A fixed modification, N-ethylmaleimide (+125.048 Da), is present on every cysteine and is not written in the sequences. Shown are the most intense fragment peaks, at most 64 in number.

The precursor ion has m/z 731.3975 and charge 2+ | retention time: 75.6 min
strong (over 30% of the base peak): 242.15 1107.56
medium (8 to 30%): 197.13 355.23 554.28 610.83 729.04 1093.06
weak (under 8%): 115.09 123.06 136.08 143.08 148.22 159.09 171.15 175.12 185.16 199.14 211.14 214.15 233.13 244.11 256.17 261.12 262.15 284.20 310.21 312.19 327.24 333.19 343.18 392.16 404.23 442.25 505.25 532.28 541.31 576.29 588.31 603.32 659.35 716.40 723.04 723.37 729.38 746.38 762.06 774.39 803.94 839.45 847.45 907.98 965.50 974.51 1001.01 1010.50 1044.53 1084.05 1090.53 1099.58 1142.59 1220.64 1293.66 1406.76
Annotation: 175.12 = y1+ | 262.15 = y2+ | 333.19 = y3+ | 404.23 = y4+ | 532.28 = y5+ | 603.32 = y6+ | 716.40 = y7+ | 847.45 = y8+ | 1010.50 = y9+ | 1107.56 = y10+ | 554.28 = y10++ | 1220.64 = y11+ | 610.83 = y11++ | 143.08 = b2+ | 242.15 = b3+ | 355.23 = b4+ | 746.38 = b7+ | 1090.53 = y10-NH3+ | 115.09 = a2+ | 214.15 = a3+ | 327.24 = a4+ | 211.14 = internal-LP | 233.13 = internal-PY-CO | 261.12 = internal-PY | 284.20 = internal-AVL | 310.21 = internal-VLP | 392.16 = internal-PYM | 505.25 = internal-LPYM | 576.29 = internal-PYMLA | 136.08 = imm. Y
Sequence: AAVLPYMLAQAASR [99%]
Modified residues: none; Elemental formula: C65H108N18O18S; Precursor mass error: -0.4 ppm; Explained intensity: 69%; Bond coverage: 12 of 13; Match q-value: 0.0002; Stretches of unproven order: none

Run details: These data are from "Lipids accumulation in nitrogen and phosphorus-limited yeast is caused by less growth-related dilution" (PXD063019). Organisms in this study: Yarrowia lipolytica and Rhodotorula toruloides. Protein digestion was performed with trypsin. The fragments were produced by HCD.